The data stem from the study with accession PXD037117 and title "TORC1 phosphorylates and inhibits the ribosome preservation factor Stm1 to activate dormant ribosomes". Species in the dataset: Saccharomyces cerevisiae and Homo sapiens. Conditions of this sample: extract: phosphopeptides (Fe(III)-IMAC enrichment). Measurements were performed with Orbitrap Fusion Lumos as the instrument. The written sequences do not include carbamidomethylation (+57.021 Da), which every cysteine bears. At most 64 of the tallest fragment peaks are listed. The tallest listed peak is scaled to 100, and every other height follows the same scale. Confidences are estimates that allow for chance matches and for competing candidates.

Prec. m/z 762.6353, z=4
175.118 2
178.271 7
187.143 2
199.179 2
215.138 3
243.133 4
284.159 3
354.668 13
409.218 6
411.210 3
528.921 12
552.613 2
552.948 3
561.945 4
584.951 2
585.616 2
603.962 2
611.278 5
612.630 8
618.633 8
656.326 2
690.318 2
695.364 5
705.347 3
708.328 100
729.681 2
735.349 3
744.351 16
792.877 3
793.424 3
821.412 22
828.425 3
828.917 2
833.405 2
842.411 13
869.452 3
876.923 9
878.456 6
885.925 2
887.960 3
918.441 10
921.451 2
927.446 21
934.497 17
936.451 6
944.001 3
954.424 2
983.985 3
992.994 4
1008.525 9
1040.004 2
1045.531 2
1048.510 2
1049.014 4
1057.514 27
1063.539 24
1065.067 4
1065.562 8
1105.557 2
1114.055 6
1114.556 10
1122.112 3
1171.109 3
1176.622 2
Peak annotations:
mz,ion
175.118,y_1
187.143,int(TI-CO)
215.138,int(TI)
243.133,int(IE)
284.159,int(PVS)
354.668,y_6^2
409.218,y_3
411.210,y_7^2
528.921,b_14^3
561.945,b_15^3
611.278,y_5
690.318,y_6-H2O
695.364,b_13-H3PO4^2
705.347,b_19^3
708.328,y_6
735.349,b_13-H2O^2
744.351,b_13^2
792.877,b_14^2
793.424,b_15-H3PO4^2
821.412,y_7
833.405,b_15-H2O^2
842.411,b_15^2
876.923,b_16-H2O^2
885.925,b_16^2
921.451,b_7
927.446,b_17-H2O^2
934.497,y_8
936.451,b_17^2
944.001,b_18-H3PO4^2
983.985,b_18-H2O^2
992.994,b_18^2
1008.525,b_19-H3PO4^2
1045.531,y_9-H2O
1048.510,b_19-H2O^2
1049.014,b_19-H2O^2 iso1
1057.514,b_19^2
1063.539,y_9
1065.067,b_20-H3PO4^2
1065.562,b_20-H3PO4^2 iso1
1114.055,b_20^2
1114.556,b_20^2 iso1
1176.622,y_10
Rank 1: IKRQS[Phospho]IDHGVGSEPVSTIEIIPSDSFR
Estimated probability: 65%
Alternatives: IKRQSIDHGVGS[Phospho]EPVSTIEIIPSDSFR (30%)